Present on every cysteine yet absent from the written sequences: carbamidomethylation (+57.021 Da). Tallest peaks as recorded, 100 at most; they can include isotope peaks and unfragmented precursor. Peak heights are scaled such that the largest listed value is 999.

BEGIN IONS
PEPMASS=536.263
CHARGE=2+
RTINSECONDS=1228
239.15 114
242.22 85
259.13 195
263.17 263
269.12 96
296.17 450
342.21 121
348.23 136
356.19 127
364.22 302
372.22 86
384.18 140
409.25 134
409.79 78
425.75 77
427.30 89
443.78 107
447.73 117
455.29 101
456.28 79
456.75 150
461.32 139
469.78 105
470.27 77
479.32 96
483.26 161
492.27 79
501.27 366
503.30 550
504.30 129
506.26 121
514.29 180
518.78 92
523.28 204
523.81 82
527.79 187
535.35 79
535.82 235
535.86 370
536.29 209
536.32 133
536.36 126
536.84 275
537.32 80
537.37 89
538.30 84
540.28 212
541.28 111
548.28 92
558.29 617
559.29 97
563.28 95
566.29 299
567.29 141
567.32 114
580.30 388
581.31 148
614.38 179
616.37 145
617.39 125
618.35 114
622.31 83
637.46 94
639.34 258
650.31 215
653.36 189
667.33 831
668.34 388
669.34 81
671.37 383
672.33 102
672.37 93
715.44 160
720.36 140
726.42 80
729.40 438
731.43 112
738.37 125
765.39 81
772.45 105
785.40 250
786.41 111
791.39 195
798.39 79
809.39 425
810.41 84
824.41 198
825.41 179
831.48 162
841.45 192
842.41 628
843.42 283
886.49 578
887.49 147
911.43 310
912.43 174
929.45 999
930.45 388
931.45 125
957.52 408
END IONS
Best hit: AASGNLGHTPF, secure, 99%
Theoretical neutral mass: 1070.5145 Da
Share of listed intensity explained: 34%
Bonds covered: 8 of 10
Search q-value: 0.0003
Protein: Cytochrome b-c1 complex subunit 2, mitochondrial (UQCRC2, P22695)
Protein's organism: Homo sapiens
Specificity: one end was not made by the enzyme
Interpreted peaks: 259.13: a4, 263.17: y2, 269.12: b4-18, 364.22: y3, 483.26: y4-18, 501.27: y4, 514.29: b6, 540.28: y5-18, 558.29: y5, 559.29: y5+i, 653.36: y6-18, 671.37: y6, 672.33: y6+i, 785.40: y7, 786.41: y7+i, 791.39: b9-18, 809.39: b9, 810.41: b9+i, 824.41: y8-18, 842.41: y8, 843.42: y8+i, 929.45: y9, 930.45: y9+i

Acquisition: Source organism: Homo sapiens. The sample: material: neural retina; clinical group: healthy (no visual impairment). Protein digestion was performed with chymotrypsin. Spectrometer: timsTOF Pro 2. Fragment m/z values are accurate only to about 0.5.